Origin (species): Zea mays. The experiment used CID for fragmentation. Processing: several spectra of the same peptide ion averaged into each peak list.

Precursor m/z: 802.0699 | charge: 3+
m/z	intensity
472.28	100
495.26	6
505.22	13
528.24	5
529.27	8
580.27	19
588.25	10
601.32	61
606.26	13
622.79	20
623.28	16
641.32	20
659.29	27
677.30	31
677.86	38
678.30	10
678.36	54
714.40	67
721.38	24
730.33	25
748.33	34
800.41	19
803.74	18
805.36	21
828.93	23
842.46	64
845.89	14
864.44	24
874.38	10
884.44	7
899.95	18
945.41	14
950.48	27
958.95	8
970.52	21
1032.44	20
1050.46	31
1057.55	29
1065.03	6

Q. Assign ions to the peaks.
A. 472.28: y4 | 601.32: y5 | 714.40: y6 | 842.46: y7 | 970.52: y8 | 1057.55: y9 | 529.27: y9^2 | 677.86: y12^2 | 721.38: y13^2 | 800.41: y15^2 | 828.93: y16^2 | 864.44: y17^2 | 899.95: y18^2 | 950.48: y19^2 | 1065.03: y22^2 | 505.22: b6 | 606.26: b7 | 677.30: b8 | 748.33: b9 | 805.36: b10 | 1050.46: b13 | 588.25: b7-18 | 659.29: b8-18 | 730.33: b9-18 | 874.38: b11-18 | 945.41: b12-18 | 1032.44: b13-18 | 641.32: int(PSLSQQ) | 678.30: b8 isotope | 678.36: y12^2 isotope

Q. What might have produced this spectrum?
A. SSTSAATAAGSASPSLSQQLEPLSR (prob. 99%)

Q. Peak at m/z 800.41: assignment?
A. m/z: 800.41 | Ion: y15^2 | Description: the last 15 residues (SASPSLSQQLEPLSR), charge 2+

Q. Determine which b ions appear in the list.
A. b6, b7, b8, b9, b10 and b13.